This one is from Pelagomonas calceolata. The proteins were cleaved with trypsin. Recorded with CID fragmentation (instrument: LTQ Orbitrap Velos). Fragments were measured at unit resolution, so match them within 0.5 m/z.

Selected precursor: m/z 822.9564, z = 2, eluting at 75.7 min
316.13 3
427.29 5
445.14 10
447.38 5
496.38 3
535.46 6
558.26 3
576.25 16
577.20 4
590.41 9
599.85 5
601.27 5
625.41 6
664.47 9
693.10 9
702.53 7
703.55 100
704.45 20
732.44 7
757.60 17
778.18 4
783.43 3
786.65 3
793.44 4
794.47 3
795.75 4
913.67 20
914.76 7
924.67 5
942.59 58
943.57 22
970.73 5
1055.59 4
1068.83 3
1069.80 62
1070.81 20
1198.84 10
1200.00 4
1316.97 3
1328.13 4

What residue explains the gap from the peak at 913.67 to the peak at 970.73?
gap=57.06; residue=glycine (G); residue mass=57.02

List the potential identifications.
1. (tmt)-VGGFLPLGVEEGEL: 0.99

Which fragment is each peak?
m/z 703.55: b5
m/z 1069.80: b9
m/z 942.59: y9
m/z 943.57: y9 13C
m/z 704.45: b5 13C
m/z 1070.81: b9 13C
m/z 913.67: b7
m/z 576.25: y5
m/z 1198.84: b10
m/z 590.41: b4
m/z 914.76: b7 13C
m/z 732.44: y7
m/z 924.67: y9-H2O
m/z 970.73: b8
m/z 447.38: y4
m/z 1055.59: y10
m/z 1200.00: b10 13C
m/z 577.20: y5 13C
m/z 558.26: y5-H2O

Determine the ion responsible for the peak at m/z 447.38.
Ion: y4. m/z: 447.38. Corresponds to the last 4 residues (EGEL), charge 1+.

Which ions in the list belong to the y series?
y4, y5, y7, y9 and y10.

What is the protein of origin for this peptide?
Fe2OG dioxygenase domain-containing protein (PCAL00307_LOCUS5497, A0A7S3ZPS5), residues 317 to 330.